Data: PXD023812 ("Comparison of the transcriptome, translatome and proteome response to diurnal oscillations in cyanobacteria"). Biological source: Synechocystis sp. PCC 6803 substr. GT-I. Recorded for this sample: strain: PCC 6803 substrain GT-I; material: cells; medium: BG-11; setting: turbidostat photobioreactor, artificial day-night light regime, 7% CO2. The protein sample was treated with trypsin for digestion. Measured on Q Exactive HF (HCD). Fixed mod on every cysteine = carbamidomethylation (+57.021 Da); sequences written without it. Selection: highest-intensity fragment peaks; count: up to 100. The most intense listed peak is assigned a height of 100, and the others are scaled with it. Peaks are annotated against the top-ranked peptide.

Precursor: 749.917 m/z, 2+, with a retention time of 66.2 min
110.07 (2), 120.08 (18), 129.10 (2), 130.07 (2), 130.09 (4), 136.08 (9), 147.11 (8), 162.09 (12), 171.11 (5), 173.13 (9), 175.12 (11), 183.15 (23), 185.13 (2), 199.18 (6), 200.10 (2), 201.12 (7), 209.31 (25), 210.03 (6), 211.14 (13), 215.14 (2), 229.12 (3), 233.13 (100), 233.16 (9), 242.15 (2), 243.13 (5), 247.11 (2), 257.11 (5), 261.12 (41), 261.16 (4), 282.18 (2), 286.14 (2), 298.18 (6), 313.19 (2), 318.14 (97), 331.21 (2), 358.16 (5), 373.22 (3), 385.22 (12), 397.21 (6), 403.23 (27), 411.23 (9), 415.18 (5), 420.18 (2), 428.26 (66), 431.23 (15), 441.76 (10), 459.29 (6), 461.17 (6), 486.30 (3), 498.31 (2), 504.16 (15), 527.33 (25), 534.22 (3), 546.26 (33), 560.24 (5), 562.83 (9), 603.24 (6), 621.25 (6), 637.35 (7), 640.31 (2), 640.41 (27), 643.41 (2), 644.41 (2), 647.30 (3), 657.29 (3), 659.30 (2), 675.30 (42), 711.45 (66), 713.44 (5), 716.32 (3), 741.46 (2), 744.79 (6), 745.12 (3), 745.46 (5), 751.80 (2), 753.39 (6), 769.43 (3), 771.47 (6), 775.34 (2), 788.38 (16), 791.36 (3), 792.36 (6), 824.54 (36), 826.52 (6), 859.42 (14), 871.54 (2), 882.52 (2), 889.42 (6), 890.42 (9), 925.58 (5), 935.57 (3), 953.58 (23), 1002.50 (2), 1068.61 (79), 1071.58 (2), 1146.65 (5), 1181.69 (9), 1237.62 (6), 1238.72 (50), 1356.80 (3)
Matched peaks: y1 +R (175.12) | y3 +GV (331.21) | y4 +P (428.26) | y5 +V (527.33) | y6 +L (640.41) | y7 +A (711.45) | y8 +I (824.54) | y9 +E (953.58) | y10 +D (1068.61) | y11 +I (1181.69) | y12 +G (1238.72) | b2 +(+26.02)-AY (261.12) | b3 +G (318.14) | b4 +I (431.23) | b5 +D (546.26) | b6 +E (675.30) | b7 +I (788.38) | b8 +A (859.42) | y4-NH3 (411.23) | y9-H2O (935.57) | b6-H2O (657.29) | a2 (233.13) | a4 (403.23) | a6 (647.30) | int(GI) (171.11) | int(IA) (185.13) | int(ID-CO) (201.12) | int(EI-CO) (215.14) | int(ID) (229.12) | int(EI) (243.13) | int(GID) (286.14) | int(IDE) (358.16) | int(GIDE) (415.18) | Y immonium (136.08)
Assignment: (+26.02)-AYGIDEIALVPGVR
Confidence: 0.90
Other possibilities: n/a
PTMs: an acetaldehyde adduct on the N-terminus; Theoretical neutral mass: 1497.8191 Da; Bonds covered: 11 of 13; From protein: IMP dehydrogenase subunit (guaB, P73853); Precursor neutral mass: 1497.819 Da; Residues whose order the peaks leave open: A1-Y2, G12-V13